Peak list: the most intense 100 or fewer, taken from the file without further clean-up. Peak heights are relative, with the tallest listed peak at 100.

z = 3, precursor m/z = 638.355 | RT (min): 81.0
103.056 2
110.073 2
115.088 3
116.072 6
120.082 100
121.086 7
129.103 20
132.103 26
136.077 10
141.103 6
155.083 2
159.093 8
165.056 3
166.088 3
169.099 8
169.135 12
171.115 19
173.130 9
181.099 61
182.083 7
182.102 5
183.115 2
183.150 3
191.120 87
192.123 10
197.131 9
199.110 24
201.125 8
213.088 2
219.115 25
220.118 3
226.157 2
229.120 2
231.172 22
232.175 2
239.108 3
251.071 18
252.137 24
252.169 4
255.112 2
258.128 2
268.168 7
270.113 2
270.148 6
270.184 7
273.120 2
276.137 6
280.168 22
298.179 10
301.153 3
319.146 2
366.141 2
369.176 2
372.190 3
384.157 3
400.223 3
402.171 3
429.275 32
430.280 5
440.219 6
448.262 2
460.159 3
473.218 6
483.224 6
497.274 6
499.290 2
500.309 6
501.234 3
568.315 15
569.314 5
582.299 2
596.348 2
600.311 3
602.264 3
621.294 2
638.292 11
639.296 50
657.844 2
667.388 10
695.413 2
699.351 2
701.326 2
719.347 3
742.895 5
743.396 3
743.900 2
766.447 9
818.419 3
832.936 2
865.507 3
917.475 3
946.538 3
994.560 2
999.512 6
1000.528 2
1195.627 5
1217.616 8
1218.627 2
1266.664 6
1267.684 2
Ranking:
  AFGGGTEVVVKGDPVAPTVL: very high, 99%
Chemical formula: C87H141N21O27
Bonds covered: 11 of 19
Peptide ends: one end was not made by the enzyme
Fragment annotation: immonium F at 120.082, a2 at 191.120, PT-18 internal at 181.099, y4 at 429.275, y1 at 132.103, b2 at 219.115, APT-18 internal at 252.137, PT internal at 199.110, PTV-18 internal at 280.168, y2 at 231.172, VA internal at 171.115, PV-28 internal at 169.135, PTV internal at 298.179, a2 iso1 at 192.123, PV internal at 197.131, TV-28 internal at 173.130, AP internal at 169.099, b13 at 1217.616, TV internal at 201.125, immonium F iso1 at 121.086, PVA internal at 268.168, y5 at 500.309, AP-28 internal at 141.103, APT internal at 270.148, b3 at 276.137, b6-18 at 473.218, PT-18 internal iso1 at 182.102, y4 iso1 at 430.280, b16^2 at 742.895, b8 at 719.347, b13-18^2 at 600.311, b16^2 iso1 at 743.396, KGD internal at 301.153, VKGD internal at 400.223, b10 at 917.475, b9 at 818.419, b7-18 at 602.264, b2 iso1 at 220.118, b8-18 at 701.326, b13 iso1 at 1218.627, GDP internal at 270.113, y2 iso1 at 232.175, TV-18 internal at 183.115, b18-18^2 at 832.936, b14^2 at 657.844, b3-18 at 258.128, b16^2 iso2 at 743.900, DP internal at 213.088, EV internal at 229.120, GGGT internal at 273.120, FGGG internal at 319.146

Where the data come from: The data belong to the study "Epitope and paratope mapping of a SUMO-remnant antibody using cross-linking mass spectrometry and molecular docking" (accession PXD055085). organism=Oryctolagus sp. 'Rabbit_OD'. The sample: material: purified SUMO-remnant antibody; treatment: cross-linked with NQTGG peptide (DSS). Protease: chymotrypsin.